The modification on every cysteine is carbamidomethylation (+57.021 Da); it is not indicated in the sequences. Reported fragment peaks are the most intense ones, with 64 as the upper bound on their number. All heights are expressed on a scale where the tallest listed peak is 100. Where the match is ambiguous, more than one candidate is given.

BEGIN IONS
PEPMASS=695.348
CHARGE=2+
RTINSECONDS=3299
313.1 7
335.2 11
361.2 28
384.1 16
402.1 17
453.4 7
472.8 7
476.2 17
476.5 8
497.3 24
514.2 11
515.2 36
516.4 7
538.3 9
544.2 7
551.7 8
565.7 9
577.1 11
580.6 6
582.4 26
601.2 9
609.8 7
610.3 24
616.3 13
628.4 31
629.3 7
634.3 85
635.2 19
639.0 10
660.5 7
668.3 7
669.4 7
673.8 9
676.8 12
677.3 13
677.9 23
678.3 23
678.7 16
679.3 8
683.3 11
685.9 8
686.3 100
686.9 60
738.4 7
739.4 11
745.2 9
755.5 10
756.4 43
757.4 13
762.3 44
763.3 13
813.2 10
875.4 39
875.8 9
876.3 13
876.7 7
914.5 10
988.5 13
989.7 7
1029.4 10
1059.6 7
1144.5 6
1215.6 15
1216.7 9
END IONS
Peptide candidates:
1) SATAAILQGTDGER: 99%
PTMs: none
Calculated mass: 1388.6896 Da
Bond coverage: 9 of 13
Protein: ABC transporter domain-containing protein (AB1Y20_014428, A0AB34IGK4)
Species: Prymnesium parvum
Residues whose order the peaks leave open: S1-T3, G9-T10, G12-E13
Annotated peaks: 361.2 y3, 476.2 y4, 634.3 y6, 762.3 y7, 875.4 y8, 988.5 y9, 1059.6 y10, 565.7 y11^2, 402.1 b5, 515.2 b6, 628.4 b7, 756.4 b8, 914.5 b10, 1029.4 b11, 1215.6 b13, 313.1 b4-H2O, 384.1 b5-H2O, 497.3 b6-H2O, 610.3 b7-H2O, 738.4 b8-H2O, 739.4 b8-NH3, 616.3 y6-H2O or y12^2, 686.3 precursor-H2O^2, 516.4 b6 13C, 629.3 b7 13C, 635.2 y6 13C, 757.4 b8 13C, 763.3 y7 13C, 989.7 y9 13C, 1216.7 b13 13C

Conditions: The sample originates from Prymnesium parvum. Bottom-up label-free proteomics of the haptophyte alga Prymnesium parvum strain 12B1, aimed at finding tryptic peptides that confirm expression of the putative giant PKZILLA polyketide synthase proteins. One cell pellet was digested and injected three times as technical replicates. Conditions of this sample: strain: 12B1; material: lyophilized cell pellet; extract: tryptic peptides (urea/SDS lysate). Digestion was done with trypsin. Precursors were fragmented using CID; instrument: Orbitrap Fusion. The fragment scans are low resolution (about ±0.5 m/z).